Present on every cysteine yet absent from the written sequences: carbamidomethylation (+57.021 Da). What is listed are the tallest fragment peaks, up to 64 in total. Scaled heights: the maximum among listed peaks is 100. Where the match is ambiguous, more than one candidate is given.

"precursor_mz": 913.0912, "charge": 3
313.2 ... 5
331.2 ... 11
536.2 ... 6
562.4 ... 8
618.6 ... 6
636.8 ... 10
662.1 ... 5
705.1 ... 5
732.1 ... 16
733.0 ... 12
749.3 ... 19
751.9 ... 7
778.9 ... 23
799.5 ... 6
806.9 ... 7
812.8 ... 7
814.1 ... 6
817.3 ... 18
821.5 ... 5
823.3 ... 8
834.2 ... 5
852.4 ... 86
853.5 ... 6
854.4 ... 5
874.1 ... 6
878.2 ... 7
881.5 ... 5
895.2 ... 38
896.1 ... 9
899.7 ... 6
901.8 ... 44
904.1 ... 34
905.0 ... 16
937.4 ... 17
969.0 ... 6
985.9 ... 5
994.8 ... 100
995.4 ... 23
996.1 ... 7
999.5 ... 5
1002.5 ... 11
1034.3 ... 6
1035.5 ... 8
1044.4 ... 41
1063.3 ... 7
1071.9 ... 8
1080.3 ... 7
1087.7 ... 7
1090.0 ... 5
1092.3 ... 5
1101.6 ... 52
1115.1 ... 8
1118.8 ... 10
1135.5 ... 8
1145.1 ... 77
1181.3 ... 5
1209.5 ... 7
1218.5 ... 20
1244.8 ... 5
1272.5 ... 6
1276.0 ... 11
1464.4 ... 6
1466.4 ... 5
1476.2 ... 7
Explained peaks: 562.4 y10^2+; 778.9 y13^2+; 852.4 y14^2+; 901.8 y15^2+; 937.4 y16^2+; 994.8 y17^2+; 1044.4 y18^2+; 1101.6 y19^2+; 1145.1 y20^2+; 1218.5 y21^2+; 1276.0 y22^2+; 536.2 b5; 749.3 b7; 1034.3 b10; 1181.3 b11; 1118.8 b20^2+; 1035.5 y18-H2O^2+; 732.1 b7-NH3
Ranked matches:
  DADFSNVDAVFCCLPHGTTQEIIK (high, 99%)
PTMs: only the fixed ones
Molecular formula: C118H181N31O40S2
Theoretical neutral mass: 2736.2524 Da
Mass error: -0.2 ppm
Share of listed intensity explained: 58%
Order taken from the database: D1-A2, C12-L14, P15-Q20, E21-K24

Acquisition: The sample under study is from Oryza sativa. Tryptic digests of cultured rice cell proteins, optionally fractionated by SCX or IEF; nanoLC-MS/MS on an LTQ Orbitrap hybrid ion trap-orbitrap. The sample: material: undifferentiated cultured cells; extract: tryptic digest. Cleaved with trypsin. The experiment used LTQ Orbitrap as its mass spectrometer. Expect fragment mass errors of up to 0.5 m/z.